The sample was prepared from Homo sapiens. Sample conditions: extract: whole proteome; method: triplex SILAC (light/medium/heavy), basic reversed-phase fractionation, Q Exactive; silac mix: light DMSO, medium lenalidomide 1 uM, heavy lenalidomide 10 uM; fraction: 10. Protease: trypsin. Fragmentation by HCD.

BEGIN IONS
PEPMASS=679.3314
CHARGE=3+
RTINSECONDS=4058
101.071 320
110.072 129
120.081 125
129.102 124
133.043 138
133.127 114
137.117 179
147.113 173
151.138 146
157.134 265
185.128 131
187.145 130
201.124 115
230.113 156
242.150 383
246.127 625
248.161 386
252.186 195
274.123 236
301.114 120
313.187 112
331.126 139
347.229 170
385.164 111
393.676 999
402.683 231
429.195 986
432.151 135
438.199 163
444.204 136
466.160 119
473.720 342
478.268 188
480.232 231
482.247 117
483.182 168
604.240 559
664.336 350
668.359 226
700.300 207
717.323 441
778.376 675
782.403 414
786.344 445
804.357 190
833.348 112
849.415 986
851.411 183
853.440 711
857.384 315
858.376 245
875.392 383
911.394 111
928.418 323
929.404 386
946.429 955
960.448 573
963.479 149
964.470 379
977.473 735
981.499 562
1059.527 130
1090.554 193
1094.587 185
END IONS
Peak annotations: y1 +K (147.113); y2 +T (248.161); y3 +V (347.229); y4 +M (478.268); y6 +GE (664.336); y7 +N (778.376); y8 +A (849.415); y9 +Q (977.473); y10 +I (1090.554); b2 +C[Carbamidomethyl]L (274.123); b5 +SEN (604.240); b6 +I (717.323); b7 +S (804.357); b8 +A (875.392); b9 +A (946.429); y1-H2O (129.102); y9-NH3 (960.448); y9-H2O(2+) (480.232); b6-NH3 (700.300); b7-H2O (786.344); b8-H2O (857.384); b9-H2O (928.418); b9-NH3 (929.404); a1 (133.043); a2 (246.127); int AI-CO (157.134); int AI (185.128); int LS (201.124); int SAA (230.113); int IQ (242.150); int NGE (301.114); int AIQ (313.187); int SEN (331.126); Q immonium (101.071)
Ranked matches: {"C[Carbamidomethyl]LSENISAAIQANGEMVTK": "near certain, 99%"}
Modifications: carbamidomethylation on C1
Calculated mass: 2034.9714 Da
Precursor error: +0.5 ppm
Protein match: Exportin-1 (XPO1, O14980)
Protein positions: 723-741
Species: Homo sapiens
Neutral mass: 2034.972 Da
Order taken from the database: C1-L2, S3-N5, G14-E15